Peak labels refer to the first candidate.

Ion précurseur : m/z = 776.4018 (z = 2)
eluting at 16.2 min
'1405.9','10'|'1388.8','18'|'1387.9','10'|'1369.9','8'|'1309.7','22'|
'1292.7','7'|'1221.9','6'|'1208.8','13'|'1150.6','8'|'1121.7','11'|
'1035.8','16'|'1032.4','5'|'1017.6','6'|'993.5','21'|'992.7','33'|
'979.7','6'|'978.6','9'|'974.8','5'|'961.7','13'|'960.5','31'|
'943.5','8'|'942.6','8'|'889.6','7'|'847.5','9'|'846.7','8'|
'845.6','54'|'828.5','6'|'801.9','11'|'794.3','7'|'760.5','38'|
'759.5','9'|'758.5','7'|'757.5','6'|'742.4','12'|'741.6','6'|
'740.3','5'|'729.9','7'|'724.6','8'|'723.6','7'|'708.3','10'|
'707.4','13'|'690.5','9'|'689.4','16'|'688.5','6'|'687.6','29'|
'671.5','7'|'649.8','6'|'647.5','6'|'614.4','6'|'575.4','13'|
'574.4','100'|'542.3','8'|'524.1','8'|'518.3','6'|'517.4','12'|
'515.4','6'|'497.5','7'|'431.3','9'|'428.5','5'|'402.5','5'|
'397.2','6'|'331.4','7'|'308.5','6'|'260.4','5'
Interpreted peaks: 260.4: y2 +IK, 331.4: y3 +A, 402.5: y4 +A, 517.4: y5 +D, 574.4: y6 +G, 687.6: y7 +I, 845.6: y9 +AS, 992.7: y10 +F, 1121.7: y11 +E, 1208.8: y12 +S, 1309.7: y13 +T, 431.3: b4, 707.4: b6 +EF, 978.6: b9 +ASI, 1035.8: b10 +G, 1150.6: b11 +D, 1221.9: b12 +A, 757.5: y8-NH3, 828.5: y9-NH3, 542.3: b5-H2O, 689.4: b6-H2O, 760.5: b7-H2O, 847.5: b8-H2O, 960.5: b9-H2O, 1017.6: b10-H2O, 1387.9: b14-H2O, 1405.9: b14 or y14-NH3, 575.4: y6 iso1, 688.5: y7 iso1, 690.5: b6-H2O iso1, 846.7: y9 iso1, 979.7: b9 iso1, 993.5: y10 iso1
Interpretation: ELTSEFASIGDAAIK
Conf.: secure, 98%
Runners-up: nothing close
Modifications: none; Formula: C68H110N16O25; Explained intensity: 70%; Backbone bonds with an ion: 11 of 14; Organism: Bombyx mori; Observed mass: 1550.789 Da

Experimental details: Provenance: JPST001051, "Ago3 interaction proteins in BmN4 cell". The sample is from Bombyx mori. The sample: strain: BmN4; material: cell lysate; extract: anti-Ago3 immunoprecipitate. The peptides come from proteins digested with trypsin. Acquired on LTQ Orbitrap Velos with CID. The fragment scans are low resolution (about ±0.5 m/z).